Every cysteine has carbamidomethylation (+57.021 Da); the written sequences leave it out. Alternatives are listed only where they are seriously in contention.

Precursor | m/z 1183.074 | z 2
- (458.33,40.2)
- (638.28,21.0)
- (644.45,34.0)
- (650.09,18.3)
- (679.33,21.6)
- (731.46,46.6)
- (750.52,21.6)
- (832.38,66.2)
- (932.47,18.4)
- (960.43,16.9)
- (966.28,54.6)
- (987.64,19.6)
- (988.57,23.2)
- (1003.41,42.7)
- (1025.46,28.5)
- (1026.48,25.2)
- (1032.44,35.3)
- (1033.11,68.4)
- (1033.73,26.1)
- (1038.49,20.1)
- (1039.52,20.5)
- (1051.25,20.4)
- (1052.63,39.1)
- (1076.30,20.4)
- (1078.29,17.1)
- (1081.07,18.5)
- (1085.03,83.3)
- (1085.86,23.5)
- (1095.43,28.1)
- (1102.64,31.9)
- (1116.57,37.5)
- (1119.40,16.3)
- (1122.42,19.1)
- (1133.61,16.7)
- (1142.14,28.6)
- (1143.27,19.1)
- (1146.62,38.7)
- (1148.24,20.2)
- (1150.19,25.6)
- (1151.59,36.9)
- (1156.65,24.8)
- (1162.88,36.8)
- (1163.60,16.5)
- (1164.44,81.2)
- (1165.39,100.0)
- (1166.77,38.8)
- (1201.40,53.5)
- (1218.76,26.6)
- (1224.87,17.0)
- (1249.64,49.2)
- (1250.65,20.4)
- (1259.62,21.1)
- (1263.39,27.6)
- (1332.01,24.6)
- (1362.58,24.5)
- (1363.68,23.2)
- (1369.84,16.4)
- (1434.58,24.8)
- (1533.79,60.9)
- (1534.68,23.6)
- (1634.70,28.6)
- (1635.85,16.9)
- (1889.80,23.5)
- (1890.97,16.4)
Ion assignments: 458.33 y4 | 644.45 y5 | 731.46 y6 | 832.38 y7 | 988.57 y9 | 1102.64 y10 | 1249.64 y11 | 1362.58 y12 | 1025.46 y19(2+) | 1076.30 y20(2+) | 932.47 b9 | 1003.41 b10 | 1116.57 b11 | 1434.58 b14 | 1533.79 b15 | 1634.70 b16 | 638.28 b7-H2O | 1250.65 y11 13C | 1363.68 y12 13C | 1534.68 b15 13C | 1635.85 b16 13C
Likeliest peptide: [Acetyl]-ATTPATAFEALM[Oxidation]NGVTSWDVPK - 0.99
Modifications: acetylation on the N-terminus and oxidation on M12; Chemical formula: C105H161N25O35S; Bond coverage: 12 of 21; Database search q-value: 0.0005; Precursor neutral mass: 2364.133 Da

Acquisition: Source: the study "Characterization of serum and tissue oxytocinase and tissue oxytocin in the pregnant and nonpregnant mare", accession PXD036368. Source species: Equus caballus. The proteins underwent trypsin digestion. Instrument for these spectra: Orbitrap Fusion. The fragment scans are low resolution (about ±0.5 m/z).